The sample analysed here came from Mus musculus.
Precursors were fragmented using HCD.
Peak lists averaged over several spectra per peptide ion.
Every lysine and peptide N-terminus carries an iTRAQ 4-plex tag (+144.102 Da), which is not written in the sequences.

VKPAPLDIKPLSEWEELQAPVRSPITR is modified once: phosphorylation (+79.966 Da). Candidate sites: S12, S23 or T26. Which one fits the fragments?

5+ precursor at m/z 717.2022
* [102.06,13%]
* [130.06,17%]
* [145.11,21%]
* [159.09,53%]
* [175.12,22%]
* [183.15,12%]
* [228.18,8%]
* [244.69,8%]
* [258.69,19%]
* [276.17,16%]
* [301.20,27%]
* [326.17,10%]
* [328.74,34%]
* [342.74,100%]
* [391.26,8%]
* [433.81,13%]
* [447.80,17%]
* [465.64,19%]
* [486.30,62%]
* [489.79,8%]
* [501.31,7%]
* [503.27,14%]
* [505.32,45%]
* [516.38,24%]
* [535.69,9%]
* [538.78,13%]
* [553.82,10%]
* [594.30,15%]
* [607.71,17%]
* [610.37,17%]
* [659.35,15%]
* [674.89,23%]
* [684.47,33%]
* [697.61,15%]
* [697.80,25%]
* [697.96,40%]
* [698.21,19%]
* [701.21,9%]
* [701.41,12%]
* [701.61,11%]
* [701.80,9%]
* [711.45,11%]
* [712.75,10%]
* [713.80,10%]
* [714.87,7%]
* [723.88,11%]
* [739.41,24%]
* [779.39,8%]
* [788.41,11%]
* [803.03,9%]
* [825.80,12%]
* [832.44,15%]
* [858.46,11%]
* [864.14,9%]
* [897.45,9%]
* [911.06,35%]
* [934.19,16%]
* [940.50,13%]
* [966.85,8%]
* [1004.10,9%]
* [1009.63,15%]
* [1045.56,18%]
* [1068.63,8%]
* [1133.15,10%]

The ion evidence from y2 at 276.17 and y4 at 486.30 matches a modified S23 and not a modification on T26. Judged by b13³⁺ at 607.71, y11²⁺ at 659.35 and b13²⁺ at 911.06, the fit is to S23 and not to S12. Site assignment: S23 (VKPAPLDIKPLSEWEELQAPVRS(+79.97)PITR).

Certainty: 99%
Assigned peaks: immonium E 102.06 | whole tag 145.11 | immonium W 159.09 | y1 175.12 | b2²⁺ 258.69 | y2 276.17 | PLD internal 326.17 | b4²⁺ 342.74 | b5²⁺ 391.26 | b6²⁺ 447.80 | b9³⁺ 465.64 | y4 486.30 | y9-H3PO4²⁺ 489.79 | DIK internal 501.31 | y8²⁺ 503.27 | b7²⁺ 505.32 | b2 516.38 | b11³⁺ 535.69 | y9²⁺ 538.78 | y10-H3PO4²⁺ 553.82 | y10-NH3²⁺ 594.30 | b13³⁺ 607.71 | y11-H3PO4²⁺ 610.37 | y11²⁺ 659.35 | y12-H3PO4²⁺ 674.89 | b4 684.47 | parent-H3PO4⁵⁺ 697.61 | parent-H3PO4⁵⁺ iso1 697.80 | b9²⁺ 697.96 | PLDIK internal 711.45 | b15³⁺ 712.75 | parent-NH3⁵⁺ 713.80 | y12-H2O²⁺ 714.87 | y12²⁺ 723.88 | y13-H3PO4²⁺ 739.41 | y13-H2O²⁺ 779.39 | b11²⁺ 803.03 | y14-H3PO4²⁺ 832.44 | y20³⁺ 858.46 | b13²⁺ 911.06 | y23³⁺ 966.85 | b14²⁺ 1004.10 | b7 1009.63 | y18-H3PO4²⁺ 1045.56 | b15²⁺ 1068.63 | b16²⁺ 1133.15